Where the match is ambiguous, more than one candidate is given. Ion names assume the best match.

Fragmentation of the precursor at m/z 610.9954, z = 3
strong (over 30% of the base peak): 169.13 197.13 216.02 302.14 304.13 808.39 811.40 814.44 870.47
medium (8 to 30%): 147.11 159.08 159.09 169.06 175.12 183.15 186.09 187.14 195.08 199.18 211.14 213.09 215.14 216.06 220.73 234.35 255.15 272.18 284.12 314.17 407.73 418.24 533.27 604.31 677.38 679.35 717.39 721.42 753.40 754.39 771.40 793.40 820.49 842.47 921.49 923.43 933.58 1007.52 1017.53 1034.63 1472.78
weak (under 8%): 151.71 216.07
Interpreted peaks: {"y(1)": 175.12, "y(4)": 418.24, "y(5)": 533.27, "y(6)": 604.31, "y(7)": 717.39, "y(8)": 814.44, "y(8)++": 407.73, "b(7)": 771.40, "b(8)": 870.47, "b(9)": 1017.53, "y(16)-H2O++": 842.47, "b(7)-H2O": 753.40}
Candidate: ERPTSLSVFPLADGSVR
Conf.: 99%
Other contenders: none in contention
Calculated monoisotopic mass: 1829.9636 Da | Mass error: +0.4 ppm | Share of listed intensity explained: 25% | Cleavages seen: 8 of 16 | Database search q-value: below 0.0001 | Source protein: C-Jun-amino-terminal kinase-interacting protein 3 (MAPK8IP3, M5FKI5) | Residues: 212-228 | Organism: Bos taurus | Stretches of unproven order: E1-S7, G14-V16

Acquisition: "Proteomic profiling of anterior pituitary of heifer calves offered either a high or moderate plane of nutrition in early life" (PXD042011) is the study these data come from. Taxonomy: Bos taurus. Recorded for this sample: material: anterior pituitary; time: 21 weeks of age. The proteins underwent trypsin digestion. Acquisition details: instrument Q Exactive HF, fragmentation HCD.